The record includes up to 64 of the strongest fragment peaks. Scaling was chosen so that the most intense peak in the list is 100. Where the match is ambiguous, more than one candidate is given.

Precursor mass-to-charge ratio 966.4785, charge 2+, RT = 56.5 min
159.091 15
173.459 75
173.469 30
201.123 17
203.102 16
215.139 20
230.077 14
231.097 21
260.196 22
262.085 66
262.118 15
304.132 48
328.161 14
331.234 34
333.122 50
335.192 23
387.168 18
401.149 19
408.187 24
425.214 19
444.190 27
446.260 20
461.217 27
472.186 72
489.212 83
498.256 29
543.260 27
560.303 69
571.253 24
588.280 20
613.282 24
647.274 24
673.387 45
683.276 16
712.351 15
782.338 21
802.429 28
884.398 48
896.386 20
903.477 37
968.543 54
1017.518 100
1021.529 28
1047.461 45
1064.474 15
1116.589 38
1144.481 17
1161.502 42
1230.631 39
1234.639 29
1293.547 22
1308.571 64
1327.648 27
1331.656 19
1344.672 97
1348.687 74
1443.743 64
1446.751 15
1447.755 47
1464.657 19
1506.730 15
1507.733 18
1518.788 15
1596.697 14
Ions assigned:
203.10: int(TE-CO)
230.08: int(ND)
231.10: int(TE)
260.20: y2
262.09: int(M(ox)N)
304.13: b3
328.16: int(VNN)
331.23: y3
333.12: int(M(ox)NA)
401.15: b4-NH3
425.21: b5-CH4SO
446.26: y4
461.22: a5
472.19: b5-NH3
489.21: b5
560.30: y5
571.25: b6-NH3
588.28: b6
673.39: y6
802.43: y7
903.48: y8
1017.52: y9
1116.59: y10
1230.63: y11
1327.65: y12-NH3
1344.67: y12
1443.74: y13
Peptide call: GVM(ox)NAVNNVNTEINDALK (confident, 99%)
Chemical formula: C79H134N24O30S
Intensity explained: 52%
Precursor neutral mass: 1930.942 Da
Residues the ladder does not order: G1-M3, N4-A5, L17-K18

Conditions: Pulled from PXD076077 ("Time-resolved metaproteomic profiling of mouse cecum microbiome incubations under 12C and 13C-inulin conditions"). Proteolysis: trypsin. Spectra were acquired by HCD fragmentation; the instrument was Orbitrap Fusion.